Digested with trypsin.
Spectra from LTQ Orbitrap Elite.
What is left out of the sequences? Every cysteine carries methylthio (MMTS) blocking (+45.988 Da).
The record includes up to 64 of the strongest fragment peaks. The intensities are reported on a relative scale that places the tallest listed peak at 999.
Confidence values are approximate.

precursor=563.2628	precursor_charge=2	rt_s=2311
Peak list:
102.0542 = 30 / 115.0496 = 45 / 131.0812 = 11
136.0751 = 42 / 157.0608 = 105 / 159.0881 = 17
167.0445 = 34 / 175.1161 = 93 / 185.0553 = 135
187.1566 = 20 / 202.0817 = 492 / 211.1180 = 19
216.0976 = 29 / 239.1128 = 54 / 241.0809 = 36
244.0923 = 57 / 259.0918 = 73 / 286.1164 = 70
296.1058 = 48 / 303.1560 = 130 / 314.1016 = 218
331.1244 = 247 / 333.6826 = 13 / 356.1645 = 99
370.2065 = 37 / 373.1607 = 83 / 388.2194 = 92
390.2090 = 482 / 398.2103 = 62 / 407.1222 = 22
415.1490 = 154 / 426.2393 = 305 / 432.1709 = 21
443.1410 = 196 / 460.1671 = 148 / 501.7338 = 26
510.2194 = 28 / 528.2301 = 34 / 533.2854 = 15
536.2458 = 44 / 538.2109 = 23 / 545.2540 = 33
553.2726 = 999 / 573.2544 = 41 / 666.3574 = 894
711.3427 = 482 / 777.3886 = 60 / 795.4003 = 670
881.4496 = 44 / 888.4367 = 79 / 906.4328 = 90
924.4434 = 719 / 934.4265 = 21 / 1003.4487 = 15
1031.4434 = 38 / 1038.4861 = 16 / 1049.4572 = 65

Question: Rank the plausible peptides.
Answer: SNEELYSQR, 99%

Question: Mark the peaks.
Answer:
y3+	390.2090
y4+	553.2726
y5+	666.3574
y5++	333.6826
y6+	795.4003
y7+	924.4434
y8+	1038.4861
b2+	202.0817
b3+	331.1244
b4+	460.1671
b5+	573.2544
y4-NH3+	536.2458
y6-H2O+	777.3886
y7-H2O+	906.4328
b2-NH3+	185.0553
b3-NH3+	314.1016
b4-NH3+	443.1410
a4+	432.1709
a5+	545.2540
int SQ	216.0976
int EE-H2O	241.0809
int NE	244.0923
int EE	259.0918
Imm-E	102.0542
Imm-Y	136.0751